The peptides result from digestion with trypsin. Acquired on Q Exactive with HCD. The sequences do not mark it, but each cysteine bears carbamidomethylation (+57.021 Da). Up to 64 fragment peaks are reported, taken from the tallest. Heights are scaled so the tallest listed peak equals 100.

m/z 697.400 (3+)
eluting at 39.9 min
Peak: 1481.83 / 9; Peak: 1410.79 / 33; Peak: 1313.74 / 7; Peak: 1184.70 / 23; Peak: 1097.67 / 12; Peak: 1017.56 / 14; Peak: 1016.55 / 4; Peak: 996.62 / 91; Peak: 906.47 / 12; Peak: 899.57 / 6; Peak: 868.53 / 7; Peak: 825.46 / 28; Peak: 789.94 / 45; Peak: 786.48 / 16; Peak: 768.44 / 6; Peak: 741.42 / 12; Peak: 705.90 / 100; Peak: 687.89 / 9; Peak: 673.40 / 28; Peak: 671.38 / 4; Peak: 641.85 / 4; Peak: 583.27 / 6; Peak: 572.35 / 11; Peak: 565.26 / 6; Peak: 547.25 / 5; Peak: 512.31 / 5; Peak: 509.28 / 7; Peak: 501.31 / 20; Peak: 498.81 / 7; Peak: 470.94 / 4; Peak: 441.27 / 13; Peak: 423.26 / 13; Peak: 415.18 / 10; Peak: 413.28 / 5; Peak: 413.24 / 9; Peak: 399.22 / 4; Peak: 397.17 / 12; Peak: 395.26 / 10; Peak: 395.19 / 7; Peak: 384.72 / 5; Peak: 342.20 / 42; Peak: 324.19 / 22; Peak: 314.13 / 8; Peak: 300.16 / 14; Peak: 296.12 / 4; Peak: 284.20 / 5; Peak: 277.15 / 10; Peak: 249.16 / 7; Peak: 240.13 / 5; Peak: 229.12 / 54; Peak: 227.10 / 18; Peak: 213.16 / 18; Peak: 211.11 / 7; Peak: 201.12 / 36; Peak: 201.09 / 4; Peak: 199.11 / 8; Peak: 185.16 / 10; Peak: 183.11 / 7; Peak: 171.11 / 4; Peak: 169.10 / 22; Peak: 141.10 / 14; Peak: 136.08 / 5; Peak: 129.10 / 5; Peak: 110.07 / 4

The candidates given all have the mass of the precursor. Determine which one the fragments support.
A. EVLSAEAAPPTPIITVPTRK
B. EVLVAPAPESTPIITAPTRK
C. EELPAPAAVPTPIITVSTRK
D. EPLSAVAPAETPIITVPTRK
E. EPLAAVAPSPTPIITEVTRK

B: EVLVAPAPESTPIITAPTRK. Matched b and y fragment ions: 3 for A, 20 for B, 0 for C, 2 for D and 2 for E.

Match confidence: almost certain
Annotation: y1-H2O = 129.10, int AP-CO = 141.10, int AP = 169.10, int VA = 171.11, int VL-CO = 185.16, int TP = 199.11, a2 = 201.12, b2-H2O = 211.11, int VL = 213.16, int PE = 227.10, b2 = 229.12, int APA = 240.13, int LVA = 284.20, int PES-H2O = 296.12, int PES = 314.13, b3-H2O = 324.19, b3 = 342.20, int PAPE = 395.19, int STPI = 399.22, a4 = 413.28, int PEST = 415.18, b4-H2O = 423.26, b4 = 441.27, y9^2 = 498.81, y4 = 501.31, b5 = 512.31, y5 = 572.35, int PAPEST = 583.27, y6 = 673.40, y13^2 = 705.90, y14^2 = 741.42, y7 = 786.48, y15^2 = 789.94, y16^2 = 825.46, y8 = 899.57, y9 = 996.62, y10 = 1097.67, y11 = 1184.70, y12 = 1313.74, y13 = 1410.79, y14 = 1481.83